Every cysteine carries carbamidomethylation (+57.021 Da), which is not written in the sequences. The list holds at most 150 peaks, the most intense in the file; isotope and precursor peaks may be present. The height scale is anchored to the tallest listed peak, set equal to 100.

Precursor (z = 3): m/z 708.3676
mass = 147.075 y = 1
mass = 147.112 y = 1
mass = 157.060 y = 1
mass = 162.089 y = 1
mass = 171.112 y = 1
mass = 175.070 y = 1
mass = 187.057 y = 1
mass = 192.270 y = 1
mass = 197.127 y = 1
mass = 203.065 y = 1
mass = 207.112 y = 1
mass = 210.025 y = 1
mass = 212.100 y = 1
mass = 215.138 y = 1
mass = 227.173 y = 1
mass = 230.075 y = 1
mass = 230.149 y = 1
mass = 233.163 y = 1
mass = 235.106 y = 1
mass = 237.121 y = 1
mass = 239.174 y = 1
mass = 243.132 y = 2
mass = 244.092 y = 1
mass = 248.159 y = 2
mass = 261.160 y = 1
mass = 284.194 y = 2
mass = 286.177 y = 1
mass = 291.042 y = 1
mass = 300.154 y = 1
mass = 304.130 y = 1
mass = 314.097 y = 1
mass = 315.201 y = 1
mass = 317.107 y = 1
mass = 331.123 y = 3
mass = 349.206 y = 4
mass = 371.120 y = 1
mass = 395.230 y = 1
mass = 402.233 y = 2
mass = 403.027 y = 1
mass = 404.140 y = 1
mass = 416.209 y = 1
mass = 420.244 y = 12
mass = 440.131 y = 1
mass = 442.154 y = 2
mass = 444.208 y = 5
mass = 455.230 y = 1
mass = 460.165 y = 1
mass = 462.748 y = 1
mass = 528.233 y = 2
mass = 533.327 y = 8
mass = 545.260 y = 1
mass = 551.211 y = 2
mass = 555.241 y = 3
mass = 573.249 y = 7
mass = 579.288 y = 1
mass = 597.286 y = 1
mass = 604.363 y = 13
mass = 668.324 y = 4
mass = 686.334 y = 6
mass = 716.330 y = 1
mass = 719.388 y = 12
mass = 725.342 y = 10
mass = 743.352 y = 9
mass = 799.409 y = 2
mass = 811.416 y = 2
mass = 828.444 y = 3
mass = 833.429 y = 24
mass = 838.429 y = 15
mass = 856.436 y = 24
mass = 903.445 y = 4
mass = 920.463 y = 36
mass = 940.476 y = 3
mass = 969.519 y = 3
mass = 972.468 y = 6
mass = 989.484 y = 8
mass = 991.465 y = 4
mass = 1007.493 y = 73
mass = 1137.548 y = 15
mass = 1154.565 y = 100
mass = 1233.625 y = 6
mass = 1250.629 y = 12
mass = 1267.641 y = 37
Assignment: GLLESDQILFSSNDAIATTK, high, 99%
Modified residues: none | Calculated mass: 2122.0794 Da | Matched intensity: 86% | Bonds covered: 15 of 19 | Measured neutral mass: 2122.081 Da
Fragment assignments: 147.08 (internal SS-CO); 147.11 (y1); 157.06 (internal SS-H2O); 171.11 (b2); 175.07 (internal SS); 203.07 (internal SD); 207.11 (internal FS-CO); 215.14 (internal LE-CO); 227.17 (internal LL); 230.08 (internal ND); 230.15 (y2-H2O); 233.16 (internal LF-CO); 235.11 (internal FS); 243.13 (internal LE); 244.09 (internal DQ); 248.16 (y2); 261.16 (internal LF); 284.19 (b3); 286.18 (internal IAT); 300.15 (internal DAI); 317.11 (internal SND); 331.12 (internal SDQ); 349.21 (y3); 395.23 (b4-H2O); 402.23 (y4-H2O); 404.14 (internal SSND); 420.24 (y4); 444.21 (internal SDQI); 460.17 (internal ESDQ); 533.33 (y5); 597.29 (b6-H2O); 604.36 (y6); 719.39 (y7); 725.34 (b7-H2O); 743.35 (b7); 828.44 (a8); 833.43 (y8); 838.43 (b8-H2O); 856.44 (b8); 903.45 (y9-NH3); 920.46 (y9); 969.52 (b9); 989.48 (y10-H2O); 1007.49 (y10); 1154.57 (y11); 1250.63 (y12-NH3); 1267.64 (y12)

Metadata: The peptides come from proteins digested with trypsin. Instrument of acquisition: Q Exactive.